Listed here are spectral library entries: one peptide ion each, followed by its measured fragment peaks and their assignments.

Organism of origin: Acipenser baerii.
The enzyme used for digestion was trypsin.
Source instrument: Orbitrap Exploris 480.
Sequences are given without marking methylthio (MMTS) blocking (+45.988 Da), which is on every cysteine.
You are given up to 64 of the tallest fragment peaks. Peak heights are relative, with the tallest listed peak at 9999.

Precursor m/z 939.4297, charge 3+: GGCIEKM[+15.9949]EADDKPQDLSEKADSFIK
'110.071','326'
'120.081','311' = imm(F)
'122.009','335'
'129.102','2076' = y1-H2O
'138.055','224'
'147.113','842' = y1
'175.119','353'
'187.135','382'
'204.104','418'
'226.119','389'
'240.134','558'
'244.127','317'
'260.197','433' = y2
'264.047','633' = b3
'341.144','390' = internal PQD
'349.135','458' = a4
'377.131','285' = b4
'494.299','737' = y4
'506.172','424' = b5
'680.361','351' = y6
'717.308','281' = b7-CH4SO
'808.456','316' = y7
'846.367','324'
'873.479','374'
'899.401','303'
'981.410','439'
'984.462','278'
'1024.530','797' = y9
'1032.417','450' = b10-CH4SO
'1096.418','590' = b10
'1137.620','657' = y10
'1147.433','384' = b11-CH4SO
'1211.442','644' = b11
'1218.553','488'
'1239.519','282'
'1252.637','748' = y11
'1262.576','350'
'1275.536','556' = b12-CH4SO
'1339.542','561' = b12
'1351.696','505'
'1380.696','292' = y12
'1459.746','242' = y13-H2O
'1477.751','4077' = y13
'1605.848','792' = y14
'1679.673','388' = b15
'1719.854','853'
'1858.851','548'
'1905.923','444'
'2007.835','424'
'2035.960','579' = y18
'2119.018','928' = y19-CH4SO
'2229.968','757'
'2246.118','572'
'2258.028','421'
'2310.115','708'
'2311.086','404' = y20
'2321.996','530'
'2440.152','468' = y21
'2529.087','521'
'2641.199','310'
'2734.266','516'
'2752.273','4043'
'2798.248','958'
'2815.287','9999'
Confidence in the match: confident